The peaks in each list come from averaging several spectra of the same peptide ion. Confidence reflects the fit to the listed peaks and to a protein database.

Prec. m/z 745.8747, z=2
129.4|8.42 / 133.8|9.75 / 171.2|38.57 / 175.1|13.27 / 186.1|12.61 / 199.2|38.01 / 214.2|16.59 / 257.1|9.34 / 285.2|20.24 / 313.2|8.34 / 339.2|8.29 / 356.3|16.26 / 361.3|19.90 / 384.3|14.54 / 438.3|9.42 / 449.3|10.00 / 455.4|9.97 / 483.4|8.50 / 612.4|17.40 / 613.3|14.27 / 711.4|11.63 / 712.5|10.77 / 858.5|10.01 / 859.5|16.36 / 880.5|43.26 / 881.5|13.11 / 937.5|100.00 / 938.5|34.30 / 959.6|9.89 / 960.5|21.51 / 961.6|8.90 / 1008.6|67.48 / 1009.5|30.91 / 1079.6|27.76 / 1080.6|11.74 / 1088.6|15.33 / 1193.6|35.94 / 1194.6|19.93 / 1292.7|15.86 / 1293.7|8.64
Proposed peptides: {"VVVNAAGPFC[Carbamidomethyl]DSVR": "99%"}
Modified residues: carbamidomethylation on C10 | Matched intensity: 68% | Bonds covered: 8 of 13
Labelled peaks:
175.1: y1 +R
361.3: y3 +SV
880.5: y7
937.5: y8 +G
1008.6: y9 +A
1079.6: y10 +A
1193.6: y11 +N
1292.7: y12 +V
199.2: b2 +VV
483.4: b5 +VNA
171.2: a2
384.3: a4
455.4: a5
881.5: y7 13C
938.5: y8 13C
1009.5: y9 13C
1080.6: y10 13C
1194.6: y11 13C
1293.7: y12 13C

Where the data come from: Sample species: Zea mays. Fragmentation: HCD. Low-resolution MS/MS; allow 0.5 m/z on fragment masses.